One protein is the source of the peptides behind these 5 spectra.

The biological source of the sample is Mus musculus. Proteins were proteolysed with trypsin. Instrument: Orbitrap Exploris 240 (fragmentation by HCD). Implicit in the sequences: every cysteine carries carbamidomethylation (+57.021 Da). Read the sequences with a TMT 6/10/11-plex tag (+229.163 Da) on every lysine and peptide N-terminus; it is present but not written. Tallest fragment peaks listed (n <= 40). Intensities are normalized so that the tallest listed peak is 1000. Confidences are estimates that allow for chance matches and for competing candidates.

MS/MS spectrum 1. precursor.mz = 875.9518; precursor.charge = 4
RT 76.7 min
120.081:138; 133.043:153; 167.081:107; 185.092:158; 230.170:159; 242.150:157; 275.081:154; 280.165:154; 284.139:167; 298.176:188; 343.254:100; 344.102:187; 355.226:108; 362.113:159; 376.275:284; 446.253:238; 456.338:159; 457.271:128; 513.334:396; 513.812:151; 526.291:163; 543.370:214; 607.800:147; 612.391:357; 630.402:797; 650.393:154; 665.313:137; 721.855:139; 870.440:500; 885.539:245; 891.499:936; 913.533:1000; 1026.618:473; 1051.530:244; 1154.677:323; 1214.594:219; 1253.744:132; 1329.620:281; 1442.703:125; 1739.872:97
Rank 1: ILSSPWLQVCNSFPSLIDYCPGSHHK (prob. 99%)
Matched peaks:
376.275 → y(1) +K
513.334 → y(2) +H
650.393 → y(3) +H
891.499 → y(6) +PGS
446.253 → y(6)²⁺
1051.530 → y(7) +C
1214.594 → y(8) +Y
607.800 → y(8)²⁺
1329.620 → y(9) +D
665.313 → y(9)²⁺
1442.703 → y(10) +I
721.855 → y(10)²⁺
1739.872 → y(13) +PSL
870.440 → y(13)²⁺
343.254 → b(1) +I
456.338 → b(2) +L
543.370 → b(3) +S
630.402 → b(4) +S
913.533 → b(6) +PW
1026.618 → b(7) +L
1154.677 → b(8) +Q
1253.744 → b(9) +V
612.391 → b(4)-H2O
885.539 → a(6)
167.081 → SP-H2O internal
185.092 → SP internal
242.150 → LQ internal
275.081 → CN internal
280.165 → PSL-H2O internal
284.139 → PW internal
298.176 → PSL internal
344.102 → CNS-H2O internal
362.113 → CNS internal
526.291 → PSLID internal
120.081 → imm. F
133.043 → imm. C(cam)
230.170 → intact tag

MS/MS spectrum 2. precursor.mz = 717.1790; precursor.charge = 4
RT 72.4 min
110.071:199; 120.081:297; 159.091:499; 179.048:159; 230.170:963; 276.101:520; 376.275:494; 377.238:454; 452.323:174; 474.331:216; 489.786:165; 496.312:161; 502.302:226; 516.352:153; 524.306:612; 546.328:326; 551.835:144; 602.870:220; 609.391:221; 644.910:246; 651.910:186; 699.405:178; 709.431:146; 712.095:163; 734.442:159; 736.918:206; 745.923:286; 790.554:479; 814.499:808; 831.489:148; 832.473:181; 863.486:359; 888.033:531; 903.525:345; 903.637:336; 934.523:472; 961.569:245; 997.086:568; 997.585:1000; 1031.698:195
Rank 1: DKEFLILMDKINENVK (prob. 99%)
Matched peaks:
376.275 → y(1) +K
832.473 → y(5)
651.910 → y(7)²⁺ +KI
888.033 → y(11)²⁺
831.489 → b(3) +DKE
489.786 → b(4)²⁺ +F
546.328 → b(5)²⁺ +L
602.870 → b(6)²⁺ +I
120.081 → imm. F
230.170 → intact tag
Probably co-isolated: FFPLEAWQIGKK (3+), giving b(2) 524.306, b(4) 734.442, y(3) 790.554, b(5) 863.486, y(4) 903.637, b(6) 934.523, y(5) 1031.698

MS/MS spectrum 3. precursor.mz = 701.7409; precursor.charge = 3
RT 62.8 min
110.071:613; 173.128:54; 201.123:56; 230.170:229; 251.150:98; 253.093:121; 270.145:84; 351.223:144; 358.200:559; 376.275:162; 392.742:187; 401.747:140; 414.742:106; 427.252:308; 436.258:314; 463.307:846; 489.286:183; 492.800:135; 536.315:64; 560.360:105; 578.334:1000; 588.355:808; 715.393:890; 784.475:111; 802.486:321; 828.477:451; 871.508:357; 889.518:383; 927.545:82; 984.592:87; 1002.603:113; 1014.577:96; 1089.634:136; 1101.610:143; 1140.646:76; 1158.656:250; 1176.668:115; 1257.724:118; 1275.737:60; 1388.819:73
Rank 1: GTTVITSLSSVLHDSK (prob. 99%)
Matched peaks:
376.275 → y(1) +K
463.307 → y(2) +S
578.334 → y(3) +D
715.393 → y(4) +H
358.200 → y(4)²⁺
828.477 → y(5) +L
414.742 → y(5)²⁺
927.545 → y(6) +V
1014.577 → y(7) +S
1101.610 → y(8) +S
489.286 → b(3) +GTT
588.355 → b(4) +V
802.486 → b(6) +IT
889.518 → b(7) +S
1002.603 → b(8) +L
1089.634 → b(9) +S
1176.668 → b(10) +S
1275.737 → b(11) +V
1388.819 → b(12) +L
784.475 → b(6)-H2O
871.508 → b(7)-H2O
984.592 → b(8)-H2O
1158.656 → b(10)-H2O
1257.724 → b(11)-H2O
560.360 → a(4)
173.128 → TV-CO internal
201.123 → TV internal
251.150 → LH internal
253.093 → HD internal
110.071 → imm. H
230.170 → intact tag

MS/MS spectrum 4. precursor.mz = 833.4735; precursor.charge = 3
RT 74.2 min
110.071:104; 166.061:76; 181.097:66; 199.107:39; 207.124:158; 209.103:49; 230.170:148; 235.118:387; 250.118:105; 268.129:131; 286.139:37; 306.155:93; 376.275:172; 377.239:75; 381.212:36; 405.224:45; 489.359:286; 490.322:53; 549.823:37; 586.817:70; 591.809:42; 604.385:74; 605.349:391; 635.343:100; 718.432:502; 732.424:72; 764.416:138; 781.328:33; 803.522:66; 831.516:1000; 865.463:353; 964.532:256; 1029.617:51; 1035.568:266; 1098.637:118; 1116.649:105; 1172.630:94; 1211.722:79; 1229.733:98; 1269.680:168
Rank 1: FIDLLPTSLPHAVTCDIK (prob. 99%)
Matched peaks:
376.275 → y(1) +K
489.359 → y(2) +I
604.385 → y(3) +D
764.416 → y(4) +C
865.463 → y(5) +T
964.532 → y(6) +V
1035.568 → y(7) +A
1172.630 → y(8) +H
586.817 → y(8)²⁺
1269.680 → y(9) +P
635.343 → y(9)²⁺
377.239 → b(1) +F
490.322 → b(2) +I
605.349 → b(3) +D
718.432 → b(4) +L
831.516 → b(5) +L
1029.617 → b(7) +PT
1116.649 → b(8) +S
1229.733 → b(9) +L
732.424 → b(11)²⁺ +PH
1098.637 → b(8)-H2O
1211.722 → b(9)-H2O
803.522 → a(5)
181.097 → PT-H2O internal
199.107 → PT internal
207.124 → PH-CO internal
209.103 → HA internal
235.118 → PH internal
268.129 → PTS-H2O internal
286.139 → PTS internal
306.155 → PHA internal
405.224 → PHAV internal
110.071 → imm. H
230.170 → intact tag

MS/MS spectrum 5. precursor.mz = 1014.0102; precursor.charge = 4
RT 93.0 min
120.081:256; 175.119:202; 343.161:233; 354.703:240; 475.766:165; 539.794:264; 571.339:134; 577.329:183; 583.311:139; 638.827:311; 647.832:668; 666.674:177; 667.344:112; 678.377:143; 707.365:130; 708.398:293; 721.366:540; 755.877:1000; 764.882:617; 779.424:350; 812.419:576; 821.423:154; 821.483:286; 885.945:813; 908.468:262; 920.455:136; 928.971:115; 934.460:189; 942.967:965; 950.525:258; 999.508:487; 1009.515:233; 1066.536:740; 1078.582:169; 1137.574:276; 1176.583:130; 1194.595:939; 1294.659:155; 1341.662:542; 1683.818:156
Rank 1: QVNHIEQSEFSLENLASTINDLFGAGTETTSTTLR (prob. 99%)
Matched peaks:
175.119 → y(1) +R
577.329 → y(5)
678.377 → y(6) +T
779.424 → y(7) +T
908.468 → y(8) +E
1009.515 → y(9) +T
1066.536 → y(10) +G
1137.574 → y(11) +A
1194.595 → y(12) +G
1341.662 → y(13) +F
1683.818 → y(16) +NDL
571.339 → b(3) +QVN
708.398 → b(4) +H
354.703 → b(4)²⁺
821.483 → b(5) +I
950.525 → b(6) +E
475.766 → b(6)²⁺
1078.582 → b(7) +Q
539.794 → b(7)²⁺
583.311 → b(8)²⁺ +S
1294.659 → b(9) +E
647.832 → b(9)²⁺
721.366 → b(10)²⁺ +F
764.882 → b(11)²⁺ +S
821.423 → b(12)²⁺ +L
885.945 → b(13)²⁺ +E
942.967 → b(14)²⁺ +N
999.508 → b(15)²⁺ +L
1176.583 → y(12)-H2O
638.827 → b(9)-H2O²⁺
755.877 → b(11)-H2O²⁺
812.419 → b(12)-H2O²⁺
934.460 → b(14)-NH3²⁺
343.161 → IND internal
120.081 → imm. F

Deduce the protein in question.
Cytochrome P450 2C29 (Cyp2c29, Q64458).

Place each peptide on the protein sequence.
DKEFLILMDKINENVK (191-206), ILSSPWLQVCNSFPSLIDYCPGSHHK (207-232), QVNHIEQSEFSLENLASTINDLFGAGTETTSTTLR (273-307), FIDLLPTSLPHAVTCDIK (358-375), GTTVITSLSSVLHDSK (384-399).

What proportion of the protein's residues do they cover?
Coverage = 111/490 residues = 23%.